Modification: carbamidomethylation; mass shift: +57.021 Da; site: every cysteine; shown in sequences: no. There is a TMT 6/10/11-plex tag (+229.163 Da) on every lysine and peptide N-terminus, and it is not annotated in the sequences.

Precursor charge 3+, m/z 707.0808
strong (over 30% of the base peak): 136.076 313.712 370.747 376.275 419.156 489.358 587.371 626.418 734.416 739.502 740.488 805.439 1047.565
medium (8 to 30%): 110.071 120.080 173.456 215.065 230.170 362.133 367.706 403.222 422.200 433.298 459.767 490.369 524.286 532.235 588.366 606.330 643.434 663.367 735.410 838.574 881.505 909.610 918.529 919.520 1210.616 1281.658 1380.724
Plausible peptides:
1. YGGVGAAIEYAVLHLK (confidence 0.99)
PTMs: only the fixed ones
Theoretical neutral mass: 2118.2243 Da
Mass error: -1.8 ppm
Share of listed intensity explained: 49%
Peak labels: y1 at 376.275, y2 at 489.358, y3 at 626.418, y3++ at 313.712, y4 at 739.502, y5 at 838.574, y6 at 909.610, b5 at 663.367, b7 at 805.439, b8 at 918.529, b9 at 1047.565, b10 at 1210.616, b11 at 1281.658, b12 at 1380.724, H immonium at 110.071, Y immonium at 136.076, cleaved tag at 230.170

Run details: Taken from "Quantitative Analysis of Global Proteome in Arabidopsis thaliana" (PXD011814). In terms of species, the sample is from Arabidopsis thaliana. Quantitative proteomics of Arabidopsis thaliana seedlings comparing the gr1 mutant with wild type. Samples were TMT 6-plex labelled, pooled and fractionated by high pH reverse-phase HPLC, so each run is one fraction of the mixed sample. Conditions of this sample: material: seedling. The digestion used trypsin. Setup: Q Exactive, HCD.